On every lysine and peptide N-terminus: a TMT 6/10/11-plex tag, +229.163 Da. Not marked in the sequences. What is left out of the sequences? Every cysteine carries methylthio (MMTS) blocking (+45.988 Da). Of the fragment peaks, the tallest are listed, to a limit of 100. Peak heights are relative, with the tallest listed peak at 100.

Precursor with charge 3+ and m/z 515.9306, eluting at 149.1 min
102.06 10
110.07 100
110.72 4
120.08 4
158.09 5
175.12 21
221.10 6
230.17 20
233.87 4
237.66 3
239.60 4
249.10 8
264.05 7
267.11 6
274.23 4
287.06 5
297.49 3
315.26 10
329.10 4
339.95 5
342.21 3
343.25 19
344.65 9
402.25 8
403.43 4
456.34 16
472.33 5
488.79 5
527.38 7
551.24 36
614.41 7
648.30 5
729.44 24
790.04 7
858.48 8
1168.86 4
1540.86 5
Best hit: LLASDEHCNLR [99%]
Theoretical neutral mass: 1544.7642 Da
Intensity explained: 80%
Backbone bonds with an ion: 9 of 10
Protein match: Myomesin-1 (MYOM1, A0A5F9D6W1)
Position in protein: 1635-1645
Organism: Oryctolagus cuniculus
Residues the ladder does not order: N9-L10
Annotated peaks:
175.12,y1
402.25,y3
551.24,y4
344.65,y5^2
343.25,b1
456.34,b2
527.38,b3
614.41,b4
729.44,b5
858.48,b6
158.09,y1-NH3
315.26,a1
249.10,int. EH-H2O
264.05,int. CN
267.11,int. EH
287.06,int. HC
102.06,imm(E)
110.07,imm(H)
230.17,cleaved tag

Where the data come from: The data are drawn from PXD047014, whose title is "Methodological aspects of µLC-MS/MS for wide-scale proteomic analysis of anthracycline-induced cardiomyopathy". organism=Oryctolagus cuniculus. Sample details: strain: New Zealand White; material: left ventricular myocardium; tmt channels: daunorubicin-treated and saline control, 3 animals each. Proteins were digested with trypsin. Run on Q Exactive, fragmented with HCD.